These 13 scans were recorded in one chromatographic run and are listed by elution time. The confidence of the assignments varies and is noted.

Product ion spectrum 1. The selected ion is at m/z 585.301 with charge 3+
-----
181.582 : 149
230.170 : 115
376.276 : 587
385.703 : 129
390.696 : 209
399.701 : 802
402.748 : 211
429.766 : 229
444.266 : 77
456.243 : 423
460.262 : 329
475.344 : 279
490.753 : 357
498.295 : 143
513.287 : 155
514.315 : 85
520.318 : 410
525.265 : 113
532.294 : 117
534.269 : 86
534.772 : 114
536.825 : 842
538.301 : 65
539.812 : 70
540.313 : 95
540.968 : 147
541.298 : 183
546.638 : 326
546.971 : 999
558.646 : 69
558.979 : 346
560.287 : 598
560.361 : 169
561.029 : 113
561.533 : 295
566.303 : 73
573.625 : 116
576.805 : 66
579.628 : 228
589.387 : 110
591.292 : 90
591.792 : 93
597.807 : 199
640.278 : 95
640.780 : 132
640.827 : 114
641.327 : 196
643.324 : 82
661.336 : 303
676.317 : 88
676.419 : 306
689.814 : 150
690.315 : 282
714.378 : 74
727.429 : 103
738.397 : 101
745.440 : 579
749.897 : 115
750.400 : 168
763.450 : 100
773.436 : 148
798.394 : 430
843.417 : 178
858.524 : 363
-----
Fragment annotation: 230.170 is intact tag | 376.276 is y1 | 390.696 is b5-H2O^2 | 399.701 is b5^2 | 429.766 is y6-H3PO4^2 | 456.243 is b6^2 | 475.344 is y2 | 490.753 is b7-H3PO4^2 | 498.295 is y7-H3PO4^2 | 532.294 is a3 | 534.269 is b8-H3PO4^2 | 534.772 is b8-H3PO4^2+i | 560.287 is b3 | 579.628 is prec-NH3^3 | 589.387 is y3 | 591.292 is b9-H3PO4^2 | 591.792 is b9-H3PO4^2+i | 597.807 is y8^2 | 640.278 is b9^2 | 640.780 is b9^2+i | 640.827 is b10-H3PO4^2 | 643.324 is b4-H2O | 661.336 is b4 | 676.419 is y4 | 689.814 is b10^2 | 745.440 is y5-H3PO4 | 798.394 is b5 | 843.417 is y5 | 858.524 is y6-H3PO4
Best candidate: (tmt)-SNETHIS(ph)SNVK(tmt)
Confidence in the match: 98%
PTMs: a TMT 6/10/11-plex tag on the N-terminus, phosphorylation on S7 and a TMT 6/10/11-plex tag on K11; Monoisotopic mass: 1752.8813 Da; Explained intensity: 52%; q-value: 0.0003; Protein match: phosphoinositide 5-phosphatase (PF3D7_0705500, Q8IC15); Taxon: Plasmodium falciparum

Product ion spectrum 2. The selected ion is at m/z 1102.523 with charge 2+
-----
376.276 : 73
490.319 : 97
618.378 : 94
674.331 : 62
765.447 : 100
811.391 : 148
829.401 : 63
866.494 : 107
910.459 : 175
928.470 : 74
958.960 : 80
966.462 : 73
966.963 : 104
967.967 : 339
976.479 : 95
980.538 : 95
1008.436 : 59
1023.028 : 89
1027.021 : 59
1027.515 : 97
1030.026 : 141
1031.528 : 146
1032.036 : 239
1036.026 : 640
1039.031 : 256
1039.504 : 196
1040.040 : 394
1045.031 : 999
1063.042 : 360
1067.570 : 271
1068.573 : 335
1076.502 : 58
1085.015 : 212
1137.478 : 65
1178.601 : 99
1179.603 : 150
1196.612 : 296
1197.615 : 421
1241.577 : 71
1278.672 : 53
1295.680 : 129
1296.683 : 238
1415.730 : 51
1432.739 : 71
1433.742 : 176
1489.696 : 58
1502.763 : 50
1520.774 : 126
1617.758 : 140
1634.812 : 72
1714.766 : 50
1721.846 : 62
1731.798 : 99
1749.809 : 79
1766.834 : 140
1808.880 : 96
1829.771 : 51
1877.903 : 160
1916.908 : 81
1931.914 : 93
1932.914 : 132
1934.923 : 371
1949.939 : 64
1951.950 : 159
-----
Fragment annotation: 376.276 is y1 | 490.319 is y2 | 618.378 is y3 | 674.331 is b5-H3PO4 | 765.447 is y4 | 811.391 is b6-H3PO4 | 866.494 is y5 | 910.459 is b7-H3PO4 | 980.538 is y6 | 1008.436 is b7 | 1039.504 is b8-H3PO4 | 1067.570 is y7 | 1068.573 is y7+i | 1137.478 is b8 | 1178.601 is y8-H2O | 1196.612 is y8 | 1197.615 is y8+i | 1295.680 is y9 | 1432.739 is y10
Best candidate: (tmt)-SSSNS(ph)HVESNTFQNK(tmt)
Confidence in the match: 35%
Other candidates: (tmt)-S(ph)SSNSHVESNTFQNK(tmt), 25%; (tmt)-SSS(ph)NSHVESNTFQNK(tmt), 20%; (tmt)-SS(ph)SNSHVESNTFQNK(tmt), 20%
Positional isomers that this scan does not fully resolve.
Protein match: Uncharacterized protein (PF3D7_1353100, Q8IDG9); Taxon: Plasmodium falciparum

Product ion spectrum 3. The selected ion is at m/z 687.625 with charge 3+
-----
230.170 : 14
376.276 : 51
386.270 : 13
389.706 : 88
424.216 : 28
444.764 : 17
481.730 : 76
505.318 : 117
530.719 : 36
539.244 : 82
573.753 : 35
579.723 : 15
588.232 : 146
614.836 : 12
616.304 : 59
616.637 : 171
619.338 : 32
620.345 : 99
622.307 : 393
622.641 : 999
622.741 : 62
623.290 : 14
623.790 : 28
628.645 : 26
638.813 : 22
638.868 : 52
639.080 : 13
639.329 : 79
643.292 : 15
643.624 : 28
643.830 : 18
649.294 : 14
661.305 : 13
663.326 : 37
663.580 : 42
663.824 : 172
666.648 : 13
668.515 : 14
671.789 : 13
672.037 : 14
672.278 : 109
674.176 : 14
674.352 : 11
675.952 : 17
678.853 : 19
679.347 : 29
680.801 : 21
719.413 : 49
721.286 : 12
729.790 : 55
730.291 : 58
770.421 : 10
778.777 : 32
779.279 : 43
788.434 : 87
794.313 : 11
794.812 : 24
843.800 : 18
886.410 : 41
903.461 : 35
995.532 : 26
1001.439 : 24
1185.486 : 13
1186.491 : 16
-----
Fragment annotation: 230.170 is intact tag | 376.276 is y1 | 386.270 is b1 | 389.706 is b4^2 | 424.216 is b5-H3PO4^2 | 481.730 is b6-H3PO4^2 | 505.318 is y2 | 530.719 is b6^2 | 539.244 is b7-H3PO4^2 | 579.723 is b7-NH3^2 | 588.232 is b7^2 | 620.345 is y3 | 622.741 is b8-H3PO4^2 | 672.278 is b9-H3PO4^2 | 719.413 is y4 | 729.790 is b10-H3PO4^2 | 730.291 is b10-H3PO4^2+i | 778.777 is b10^2 | 779.279 is b10^2+i | 788.434 is y5-H3PO4 | 794.313 is b11-H3PO4^2 | 886.410 is y5 | 903.461 is y6-H3PO4 | 1001.439 is y6 | 1185.486 is y8-H3PO4 | 1186.491 is y8-H3PO4+i
Best candidate: (tmt)-RYNDS(ph)DDS(ph)VDEK(tmt)
Confidence in the match: 99%
PTMs: a TMT 6/10/11-plex tag on the N-terminus, phosphorylation on S5, phosphorylation on S8 and a TMT 6/10/11-plex tag on K12; Monoisotopic mass: 2059.8543 Da; Explained intensity: 35%; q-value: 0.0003; Protein match: VAC14 domain-containing protein, putative (PF3D7_1225700, Q8I5G0); Taxon: Plasmodium falciparum

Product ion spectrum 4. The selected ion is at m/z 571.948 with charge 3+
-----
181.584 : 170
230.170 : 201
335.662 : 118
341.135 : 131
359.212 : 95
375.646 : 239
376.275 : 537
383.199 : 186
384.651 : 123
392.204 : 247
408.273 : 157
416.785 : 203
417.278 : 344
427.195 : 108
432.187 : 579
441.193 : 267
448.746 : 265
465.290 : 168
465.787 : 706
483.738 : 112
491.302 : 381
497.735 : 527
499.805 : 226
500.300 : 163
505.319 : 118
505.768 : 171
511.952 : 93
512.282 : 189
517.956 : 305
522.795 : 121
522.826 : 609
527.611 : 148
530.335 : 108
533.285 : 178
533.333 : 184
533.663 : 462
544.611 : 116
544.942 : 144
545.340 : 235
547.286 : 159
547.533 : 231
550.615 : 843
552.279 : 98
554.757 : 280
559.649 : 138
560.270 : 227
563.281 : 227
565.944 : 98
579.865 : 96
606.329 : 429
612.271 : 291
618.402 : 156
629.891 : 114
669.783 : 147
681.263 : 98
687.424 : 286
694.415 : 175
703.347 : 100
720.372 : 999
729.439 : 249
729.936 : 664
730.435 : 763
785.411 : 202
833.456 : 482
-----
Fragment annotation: 230.170 is intact tag | 335.662 is b4-H3PO4^2 | 341.135 is b3^2 | 375.646 is b4-H2O^2 | 376.275 is y1 | 384.651 is b4^2 | 392.204 is b5-H3PO4^2 | 432.187 is b5-H2O^2 | 441.193 is b5^2 | 448.746 is b6-H3PO4^2 | 491.302 is y2 | 497.735 is b6^2 | 505.768 is b7-H3PO4^2 | 550.615 is prec-CH4SO^3 | 554.757 is b7^2 | 563.281 is b8-H3PO4^2 | 565.944 is prec-H2O^3 | 606.329 is y3 | 612.271 is b8^2 | 669.783 is b9^2 | 681.263 is b3 | 703.347 is y4-NH3 | 720.372 is y4 | 833.456 is y5
Best candidate: (tmt)-S(ph)M(ox)HSLLNDDK(tmt)
Confidence in the match: 99%
PTMs: a TMT 6/10/11-plex tag on the N-terminus, phosphorylation on S1, oxidation on M2 and a TMT 6/10/11-plex tag on K10; Monoisotopic mass: 1712.8210 Da; Explained intensity: 46%; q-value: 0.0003; Protein match: GRAM domain-containing protein (PF3D7_0803600.1, A0A146M1U1); Taxon: Plasmodium falciparum

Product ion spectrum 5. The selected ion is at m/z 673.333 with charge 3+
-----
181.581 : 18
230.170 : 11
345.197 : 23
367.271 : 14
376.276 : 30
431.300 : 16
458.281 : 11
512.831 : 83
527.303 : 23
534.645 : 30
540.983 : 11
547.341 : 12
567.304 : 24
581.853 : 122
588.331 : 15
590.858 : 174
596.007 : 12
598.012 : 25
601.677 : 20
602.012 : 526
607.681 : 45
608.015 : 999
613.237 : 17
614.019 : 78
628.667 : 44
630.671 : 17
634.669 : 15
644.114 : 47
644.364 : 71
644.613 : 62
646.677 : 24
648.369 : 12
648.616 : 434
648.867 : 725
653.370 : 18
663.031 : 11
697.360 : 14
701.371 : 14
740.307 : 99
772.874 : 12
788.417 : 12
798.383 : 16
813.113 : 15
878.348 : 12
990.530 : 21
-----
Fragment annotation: 230.170 is intact tag | 345.197 is b1 | 367.271 is y2^2 | 376.276 is y1 | 431.300 is y3^2 | 458.281 is b2 | 512.831 is y4^2 | 527.303 is b3-H3PO4 | 547.341 is y5-H3PO4^2 | 590.858 is y6-H3PO4^2 | 648.369 is y7-H3PO4^2 | 697.360 is y7^2 | 740.307 is b4 | 772.874 is b9-H3PO4^2 | 788.417 is y9-H3PO4^2
Best candidate: (tmt)-DLS(ph)DSS(ph)YQK(tmt)K(tmt)
Confidence in the match: 85%
Other candidates: none of these, 15%
PTMs: a TMT 6/10/11-plex tag on the N-terminus, phosphorylation on S3, phosphorylation on S6, a TMT 6/10/11-plex tag on K9 and a TMT 6/10/11-plex tag on K10; Monoisotopic mass: 2016.9779 Da; Explained intensity: 13%; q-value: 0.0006; Protein match: RNA helicase (PF3D7_1030100, Q8IJA4); Taxon: Plasmodium falciparum

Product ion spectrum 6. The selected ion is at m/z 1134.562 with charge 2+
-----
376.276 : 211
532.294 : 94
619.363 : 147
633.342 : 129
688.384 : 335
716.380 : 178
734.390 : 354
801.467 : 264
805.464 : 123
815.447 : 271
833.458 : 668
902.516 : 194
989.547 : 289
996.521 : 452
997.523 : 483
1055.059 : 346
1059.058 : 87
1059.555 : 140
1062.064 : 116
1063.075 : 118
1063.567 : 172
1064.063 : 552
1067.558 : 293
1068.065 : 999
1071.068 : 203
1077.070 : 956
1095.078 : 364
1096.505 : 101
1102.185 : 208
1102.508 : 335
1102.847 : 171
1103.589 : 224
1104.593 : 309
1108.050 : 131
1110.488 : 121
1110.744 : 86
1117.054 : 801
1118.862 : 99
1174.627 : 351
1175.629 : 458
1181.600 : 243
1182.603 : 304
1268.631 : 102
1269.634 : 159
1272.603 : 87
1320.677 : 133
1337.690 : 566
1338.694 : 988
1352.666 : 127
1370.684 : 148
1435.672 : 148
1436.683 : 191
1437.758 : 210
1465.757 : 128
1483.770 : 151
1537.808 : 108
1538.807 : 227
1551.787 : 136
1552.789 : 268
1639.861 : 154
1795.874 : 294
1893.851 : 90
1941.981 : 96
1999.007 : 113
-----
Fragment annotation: 376.276 is y1 | 532.294 is b3 | 619.363 is y3 | 633.342 is b4 | 688.384 is y4-H3PO4 | 716.380 is b5-H2O | 734.390 is b5 | 801.467 is y5-H3PO4 | 805.464 is a6 | 815.447 is b6-H2O | 833.458 is b6 | 902.516 is y6-H3PO4 | 989.547 is y7-H3PO4 | 996.521 is b7 | 997.523 is b7+i | 1067.558 is b8 | 1103.589 is y8-H3PO4 | 1174.627 is y9-H3PO4 | 1175.629 is y9-H3PO4+i | 1181.600 is b9 | 1182.603 is b9+i | 1268.631 is b10 | 1272.603 is y9 | 1337.690 is y10-H3PO4 | 1352.666 is b11-NH3 | 1435.672 is y10 | 1436.683 is y10+i | 1537.808 is y12-H3PO4 | 1551.787 is b13-H3PO4
Best candidate: (tmt)-SNTTTVYANSTLS(ph)NEK(tmt)
Confidence in the match: 99%
PTMs: a TMT 6/10/11-plex tag on the N-terminus, phosphorylation on S13 and a TMT 6/10/11-plex tag on K16; Monoisotopic mass: 2267.1088 Da; Explained intensity: 44%; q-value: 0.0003; Protein match: Sox C-terminal domain-containing protein (PF3D7_1138000, Q8IHY4); Taxon: Plasmodium falciparum

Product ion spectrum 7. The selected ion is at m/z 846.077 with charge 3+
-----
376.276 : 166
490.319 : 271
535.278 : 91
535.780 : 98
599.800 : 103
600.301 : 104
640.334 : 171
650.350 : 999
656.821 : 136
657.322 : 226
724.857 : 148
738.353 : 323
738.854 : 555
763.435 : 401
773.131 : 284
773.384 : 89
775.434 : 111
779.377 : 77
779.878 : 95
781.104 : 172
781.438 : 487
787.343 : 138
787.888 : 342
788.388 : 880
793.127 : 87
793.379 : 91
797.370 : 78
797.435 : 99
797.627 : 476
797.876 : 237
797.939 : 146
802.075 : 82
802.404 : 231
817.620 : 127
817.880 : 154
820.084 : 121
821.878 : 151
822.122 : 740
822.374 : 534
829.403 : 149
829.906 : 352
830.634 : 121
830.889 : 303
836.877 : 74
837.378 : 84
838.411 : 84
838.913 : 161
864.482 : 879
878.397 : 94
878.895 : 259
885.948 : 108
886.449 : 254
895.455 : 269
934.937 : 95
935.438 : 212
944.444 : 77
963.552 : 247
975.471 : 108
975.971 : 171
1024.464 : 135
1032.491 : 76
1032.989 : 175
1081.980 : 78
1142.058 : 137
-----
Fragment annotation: 376.276 is y1 | 490.319 is y2 | 535.278 is b7-H3PO4^2 | 535.780 is b7-H3PO4^2+i | 599.800 is b8-H3PO4^2 | 600.301 is b8-H3PO4^2+i | 650.350 is y3 | 656.821 is b9-H3PO4^2 | 738.353 is b10-H3PO4^2 | 738.854 is b10-H3PO4^2+i | 763.435 is y4 | 787.343 is b10^2 | 787.888 is b11-H3PO4^2 | 836.877 is b11^2 | 837.378 is b11^2+i | 838.411 is b12-H3PO4^2 | 838.913 is b12-H3PO4^2+i | 864.482 is y5 | 878.397 is b12-H2O^2 | 878.895 is b12-NH3^2 | 934.937 is b13-H2O^2 | 935.438 is b13-NH3^2 | 963.552 is y6
Best candidate: (tmt)-RENEIS(ph)EENYVTIC(cam)NK(tmt)
Confidence in the match: 99%
PTMs: a TMT 6/10/11-plex tag on the N-terminus, phosphorylation on S6, carbamidomethylation on C14 and a TMT 6/10/11-plex tag on K16; Monoisotopic mass: 2535.2082 Da; Explained intensity: 41%; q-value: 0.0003; Protein match: PUB domain-containing protein, putative (PF3D7_0813500, Q8IAX1); Taxon: Plasmodium falciparum

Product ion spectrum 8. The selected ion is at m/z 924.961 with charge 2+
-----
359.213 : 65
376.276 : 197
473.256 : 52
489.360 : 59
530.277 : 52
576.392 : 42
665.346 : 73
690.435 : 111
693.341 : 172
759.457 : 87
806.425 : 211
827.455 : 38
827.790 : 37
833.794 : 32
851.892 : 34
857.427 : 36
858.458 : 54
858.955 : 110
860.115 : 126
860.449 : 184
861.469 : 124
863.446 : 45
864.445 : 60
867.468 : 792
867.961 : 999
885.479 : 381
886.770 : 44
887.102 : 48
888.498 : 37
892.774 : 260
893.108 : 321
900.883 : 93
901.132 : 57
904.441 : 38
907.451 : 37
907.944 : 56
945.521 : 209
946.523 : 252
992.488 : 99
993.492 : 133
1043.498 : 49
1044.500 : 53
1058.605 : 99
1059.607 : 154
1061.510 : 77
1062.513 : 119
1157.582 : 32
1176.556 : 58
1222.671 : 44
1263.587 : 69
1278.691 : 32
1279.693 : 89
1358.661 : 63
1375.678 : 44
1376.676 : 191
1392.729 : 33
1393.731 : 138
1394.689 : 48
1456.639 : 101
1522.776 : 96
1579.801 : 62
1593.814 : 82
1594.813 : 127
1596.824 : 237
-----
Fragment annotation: 359.213 is b1 | 376.276 is y1 | 473.256 is b2 | 489.360 is y2 | 530.277 is b3 | 576.392 is y3 | 665.346 is a4 | 690.435 is y4 | 693.341 is b4 | 759.457 is y5-H3PO4 | 806.425 is b5 | 857.427 is y5 | 863.446 is b6 | 888.498 is y6-H3PO4 | 945.521 is y7-H3PO4 | 992.488 is b7 | 1043.498 is y7 | 1044.500 is y7+i | 1058.605 is y8-H3PO4 | 1061.510 is b8-H3PO4 | 1278.691 is y10-H3PO4 | 1358.661 is y10-H2O | 1375.678 is b11-H3PO4 | 1376.676 is y10 | 1392.729 is y11-H3PO4
Best candidate: (tmt)-ENGYLGES(ph)NSIK(tmt)
Confidence in the match: 99%
PTMs: a TMT 6/10/11-plex tag on the N-terminus, phosphorylation on S8 and a TMT 6/10/11-plex tag on K12; Monoisotopic mass: 1847.9072 Da; Explained intensity: 27%; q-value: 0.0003; Protein match: Protein PFC0760c (PFC0760c, O77384); Taxon: Plasmodium falciparum

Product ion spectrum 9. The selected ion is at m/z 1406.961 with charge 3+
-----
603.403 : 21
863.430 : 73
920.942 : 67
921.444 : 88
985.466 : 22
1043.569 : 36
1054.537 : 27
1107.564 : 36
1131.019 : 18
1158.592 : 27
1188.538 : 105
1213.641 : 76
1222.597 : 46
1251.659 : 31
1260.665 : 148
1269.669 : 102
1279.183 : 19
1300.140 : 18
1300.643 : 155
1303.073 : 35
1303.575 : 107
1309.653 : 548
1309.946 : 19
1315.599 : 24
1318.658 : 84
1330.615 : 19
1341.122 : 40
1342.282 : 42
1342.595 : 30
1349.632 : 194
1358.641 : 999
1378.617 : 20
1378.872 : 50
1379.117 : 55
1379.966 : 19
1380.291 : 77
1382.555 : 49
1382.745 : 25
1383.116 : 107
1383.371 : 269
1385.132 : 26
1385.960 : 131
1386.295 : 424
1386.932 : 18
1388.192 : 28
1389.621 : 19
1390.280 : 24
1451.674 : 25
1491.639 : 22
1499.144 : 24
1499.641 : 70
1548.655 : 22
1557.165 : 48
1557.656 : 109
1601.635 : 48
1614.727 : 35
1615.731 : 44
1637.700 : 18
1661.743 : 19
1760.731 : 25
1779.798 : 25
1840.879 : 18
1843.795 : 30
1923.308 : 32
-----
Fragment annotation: 603.403 is y3 | 863.430 is b10^2 | 920.942 is b11^2 | 921.444 is b11^2+i | 985.466 is b12^2 | 1043.569 is y7-CH4SO | 1107.564 is y7 | 1131.019 is b14^2 | 1158.592 is y8-CH4SO | 1188.538 is b15^2 | 1222.597 is y8 | 1303.073 is b17^2 | 1303.575 is b17^2+i | 1451.674 is y10 | 1499.144 is b20^2 | 1499.641 is b20^2+i | 1614.727 is y11 | 1615.731 is y11+i | 1779.798 is y13-CH4SO | 1840.879 is b11 | 1843.795 is y13
Best candidate: (tmt)-SLNC(cam)QYK(tmt)EEDDEYQDNDYNDDM(ox)NNENIK(tmt)
Confidence in the match: 90%
PTMs: a TMT 6/10/11-plex tag on the N-terminus, carbamidomethylation on C4, a TMT 6/10/11-plex tag on K7, oxidation on M22 and a TMT 6/10/11-plex tag on K28; Monoisotopic mass: 4217.8522 Da; Explained intensity: 18%; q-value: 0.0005; Protein match: AP2 domain transcription factor, putative (PF3D7_1107800, Q8IIS4); Taxon: Plasmodium falciparum

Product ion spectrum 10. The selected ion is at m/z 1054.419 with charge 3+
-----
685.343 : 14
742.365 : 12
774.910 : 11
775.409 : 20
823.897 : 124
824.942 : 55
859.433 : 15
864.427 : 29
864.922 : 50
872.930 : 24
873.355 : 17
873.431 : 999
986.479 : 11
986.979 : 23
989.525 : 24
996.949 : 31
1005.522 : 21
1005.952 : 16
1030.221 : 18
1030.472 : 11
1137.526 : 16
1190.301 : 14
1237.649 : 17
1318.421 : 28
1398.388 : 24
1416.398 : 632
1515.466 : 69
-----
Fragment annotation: 685.343 is b8^2 | 742.365 is b9^2 | 774.910 is b10-H3PO4^2 | 775.409 is b10-H3PO4^2+i | 823.897 is b10^2 | 864.427 is b11-H2O^2 | 864.922 is b11-NH3^2 | 873.431 is b11^2 | 986.479 is b13^2 | 986.979 is b13^2+i | 1190.301 is y10 | 1318.421 is y12-H3PO4 | 1398.388 is y12-H2O | 1416.398 is y12 | 1515.466 is y13
Best candidate: (tmt)-TK(tmt)AS(ph)ADQENYVPEDDANDES(ph)DDD
Confidence in the match: 40%
Other candidates: (tmt)-T(ph)K(tmt)ASADQENYVPEDDANDES(ph)DDD, 15%; none of these, 45%
Positional isomers that this scan does not fully resolve.

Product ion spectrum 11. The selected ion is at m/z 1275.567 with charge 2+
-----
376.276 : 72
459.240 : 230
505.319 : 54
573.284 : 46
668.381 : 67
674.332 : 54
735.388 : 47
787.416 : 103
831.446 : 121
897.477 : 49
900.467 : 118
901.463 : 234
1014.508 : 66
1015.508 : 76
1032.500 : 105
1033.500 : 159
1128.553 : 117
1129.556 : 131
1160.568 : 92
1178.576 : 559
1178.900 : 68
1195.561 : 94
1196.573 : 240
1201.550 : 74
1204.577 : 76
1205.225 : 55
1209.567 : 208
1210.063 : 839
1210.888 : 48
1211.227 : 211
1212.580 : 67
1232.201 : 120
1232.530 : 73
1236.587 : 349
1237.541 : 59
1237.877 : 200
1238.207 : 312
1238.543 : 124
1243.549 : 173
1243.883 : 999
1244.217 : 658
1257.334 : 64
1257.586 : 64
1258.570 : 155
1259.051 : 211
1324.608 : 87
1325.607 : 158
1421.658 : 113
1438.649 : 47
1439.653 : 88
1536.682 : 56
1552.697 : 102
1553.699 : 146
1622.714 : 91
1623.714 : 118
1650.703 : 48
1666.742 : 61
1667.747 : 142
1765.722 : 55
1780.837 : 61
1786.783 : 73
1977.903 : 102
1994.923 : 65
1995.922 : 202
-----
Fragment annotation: 376.276 is y1 | 459.240 is b2 | 505.319 is y2 | 573.284 is b3 | 668.381 is y3 | 674.332 is b4 | 787.416 is b5 | 831.446 is y4 | 900.467 is y5-H3PO4 | 901.463 is b6 | 1014.508 is y6-H3PO4 | 1015.508 is y6-H3PO4+i | 1032.500 is b7 | 1128.553 is y7-H3PO4 | 1129.556 is y7-H3PO4+i | 1195.561 is b8 | 1257.586 is y8-H3PO4 | 1324.608 is b9 | 1438.649 is b10 | 1552.697 is b11 | 1553.699 is b11+i
Best candidate: (tmt)-NDNTLNMYENNS(ph)YYEK(tmt)
Confidence in the match: 99%
PTMs: a TMT 6/10/11-plex tag on the N-terminus, phosphorylation on S12 and a TMT 6/10/11-plex tag on K16; Monoisotopic mass: 2549.1187 Da; Explained intensity: 22%; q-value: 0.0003; Protein match: Uncharacterized protein (PF3D7_0419500, Q8I1P2); Taxon: Plasmodium falciparum

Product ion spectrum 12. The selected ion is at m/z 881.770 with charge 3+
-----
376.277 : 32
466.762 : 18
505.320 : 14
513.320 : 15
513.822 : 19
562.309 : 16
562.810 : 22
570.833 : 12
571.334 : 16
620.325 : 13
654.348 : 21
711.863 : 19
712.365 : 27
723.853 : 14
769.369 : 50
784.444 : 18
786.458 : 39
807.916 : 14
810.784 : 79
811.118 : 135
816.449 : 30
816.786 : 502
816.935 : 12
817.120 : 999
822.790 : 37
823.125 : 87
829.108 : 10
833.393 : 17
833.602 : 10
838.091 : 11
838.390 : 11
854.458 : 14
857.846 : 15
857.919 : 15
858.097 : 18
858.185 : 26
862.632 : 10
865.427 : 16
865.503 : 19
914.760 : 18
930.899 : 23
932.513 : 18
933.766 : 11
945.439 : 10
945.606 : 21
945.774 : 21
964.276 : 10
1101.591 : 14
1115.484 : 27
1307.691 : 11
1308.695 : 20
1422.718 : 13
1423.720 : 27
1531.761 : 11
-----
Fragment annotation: 376.277 is y1 | 466.762 is b4^2 | 562.309 is y7-H3PO4^2 | 562.810 is y7-H3PO4^2+i | 654.348 is b7^2 | 711.863 is b8^2 | 712.365 is b8^2+i | 932.513 is b4 | 1307.691 is b7 | 1422.718 is b8
Best candidate: (tmt)-DK(tmt)DDFIDDS(ph)EIS(ph)LRK(tmt)
Confidence in the match: 90%
PTMs: a TMT 6/10/11-plex tag on the N-terminus, a TMT 6/10/11-plex tag on K2, phosphorylation on S9, phosphorylation on S12 and a TMT 6/10/11-plex tag on K15; Monoisotopic mass: 2642.2850 Da; Explained intensity: 7%; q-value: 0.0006; Protein match: Transcription elongation factor SPT6, putative (PF3D7_1406200, Q8IM32); Taxon: Plasmodium falciparum

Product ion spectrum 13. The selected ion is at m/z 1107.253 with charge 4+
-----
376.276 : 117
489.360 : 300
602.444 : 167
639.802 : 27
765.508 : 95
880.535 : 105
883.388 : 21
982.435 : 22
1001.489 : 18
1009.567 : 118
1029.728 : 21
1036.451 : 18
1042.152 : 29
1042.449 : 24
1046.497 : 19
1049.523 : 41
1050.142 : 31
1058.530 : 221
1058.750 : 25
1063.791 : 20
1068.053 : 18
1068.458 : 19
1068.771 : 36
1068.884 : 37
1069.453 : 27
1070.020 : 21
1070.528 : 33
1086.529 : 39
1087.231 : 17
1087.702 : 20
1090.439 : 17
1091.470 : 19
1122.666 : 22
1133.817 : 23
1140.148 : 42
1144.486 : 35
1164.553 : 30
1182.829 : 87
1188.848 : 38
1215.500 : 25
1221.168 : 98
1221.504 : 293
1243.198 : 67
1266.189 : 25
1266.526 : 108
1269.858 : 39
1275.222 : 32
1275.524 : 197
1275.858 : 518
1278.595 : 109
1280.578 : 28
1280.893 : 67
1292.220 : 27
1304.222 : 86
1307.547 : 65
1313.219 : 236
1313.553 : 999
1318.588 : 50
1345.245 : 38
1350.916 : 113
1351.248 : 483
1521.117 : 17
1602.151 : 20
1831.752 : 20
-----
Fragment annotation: 376.276 is y1 | 489.360 is y2 | 602.444 is y3 | 639.802 is b8^2 | 765.508 is y4 | 880.535 is y5 | 883.388 is b12^2 | 1001.489 is b6 | 1050.142 is y23^3 | 1070.020 is y15^2 | 1070.528 is y15^2+i | 1122.666 is y7 | 1144.486 is b16^2 | 1164.553 is b7 | 1182.829 is b26^3 | 1221.168 is b27^3 | 1221.504 is b27^3+i | 1275.524 is b28^3 | 1275.858 is b28^3+i | 1278.595 is b8 | 1313.219 is b29^3 | 1313.553 is b29^3+i | 1350.916 is b30^3 | 1351.248 is b30^3+i | 1602.151 is b23^2
Best candidate: (tmt)-NDHIYEYNPEM(ox)NS(ph)QNINEHNEEYTLEDYIIK(tmt)
Confidence in the match: 85%
Other candidates: none of these, 15%
PTMs: a TMT 6/10/11-plex tag on the N-terminus, oxidation on M11, phosphorylation on S13 and a TMT 6/10/11-plex tag on K31; Monoisotopic mass: 4424.9826 Da; Explained intensity: 72%; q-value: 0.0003; Protein match: Uncharacterized protein PF07_0021 (PF07_0021, Q8IC19); Taxon: Plasmodium falciparum

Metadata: Sample species: Plasmodium falciparum 3D7. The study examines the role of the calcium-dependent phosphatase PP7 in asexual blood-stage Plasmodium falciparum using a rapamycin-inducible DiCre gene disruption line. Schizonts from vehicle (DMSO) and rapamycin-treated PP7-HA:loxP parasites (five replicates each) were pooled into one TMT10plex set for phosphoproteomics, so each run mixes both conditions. Experimental condition: strain: 3D7 DiCre PP7-HA:loxP; material: schizonts (saponin-lysed parasite pellet); medium: RPMI 1640 with Albumax II in human erythrocytes; extract: SMOAC phosphopeptide enrichment, basic reversed-phase fractionation; tmt channels: vehicle (DMSO) vs rapamycin-induced PP7 disruption, 5 each; fraction: fraction 4. The enzyme used for digestion was trypsin. Instrument: Orbitrap Eclipse, CID.